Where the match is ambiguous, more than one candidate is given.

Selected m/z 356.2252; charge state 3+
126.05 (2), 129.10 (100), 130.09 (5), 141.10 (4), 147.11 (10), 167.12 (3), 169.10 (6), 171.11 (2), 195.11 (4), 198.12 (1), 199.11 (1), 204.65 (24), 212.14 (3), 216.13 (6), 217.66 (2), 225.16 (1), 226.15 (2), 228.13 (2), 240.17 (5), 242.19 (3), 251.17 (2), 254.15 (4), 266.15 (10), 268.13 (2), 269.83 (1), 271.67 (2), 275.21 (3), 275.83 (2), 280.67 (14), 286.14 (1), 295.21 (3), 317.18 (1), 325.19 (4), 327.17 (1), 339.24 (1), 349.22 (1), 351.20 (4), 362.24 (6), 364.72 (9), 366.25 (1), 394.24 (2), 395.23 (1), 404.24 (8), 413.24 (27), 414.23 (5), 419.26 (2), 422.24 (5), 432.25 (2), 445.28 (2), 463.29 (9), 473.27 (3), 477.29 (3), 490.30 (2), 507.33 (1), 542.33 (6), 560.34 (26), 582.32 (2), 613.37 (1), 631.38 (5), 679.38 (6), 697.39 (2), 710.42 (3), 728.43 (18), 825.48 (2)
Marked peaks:
m/z 147.11: y1
m/z 275.21: y2
m/z 362.24: y3
m/z 463.29: y4
m/z 560.34: y5
m/z 280.67: y5^2
m/z 631.38: y6
m/z 728.43: y7
m/z 364.72: y7^2
m/z 825.48: y8
m/z 413.24: y8^2
m/z 275.83: y8^3
m/z 477.29: y9^2
m/z 242.19: b2
m/z 339.24: b3
m/z 507.33: b5
m/z 129.10: y1-18
m/z 130.09: y1-17
m/z 445.28: y4-18
m/z 542.33: y5-18
m/z 271.67: y5-18^2
m/z 613.37: y6-18
m/z 710.42: y7-18
m/z 404.24: y8-18^2
m/z 225.16: b2-17
m/z 419.26: b4-17
m/z 490.30: b5-17
m/z 141.10: internal PA-28
m/z 167.12: internal PP-28
m/z 169.10: internal PA
m/z 171.11: internal PT-28
m/z 195.11: internal PP
m/z 198.12: internal SK-18
m/z 199.11: internal PT
m/z 216.13: internal SK
m/z 226.15: internal KP
m/z 266.15: internal PPA
m/z 268.13: internal PTS-18
m/z 286.14: internal PTS
m/z 317.18: internal TSK
m/z 394.24: internal KPPA
m/z 414.23: internal PTSK
m/z 582.32: internal PAPTSK
Peptide candidates:
* IKPPAPTSKK, almost certain, 99%
PTMs: none
Molecular formula: C49H87N13O13
Calculated monoisotopic mass: 1065.6546 Da
Mass error: -0.8 ppm
Share of listed intensity explained: 81%
Bond coverage: 9 of 9
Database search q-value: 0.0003
Observed mass: 1065.654 Da

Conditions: The sample was digested using trypsin. Note that the data were acquired on Orbitrap Exploris 480 with HCD fragmentation.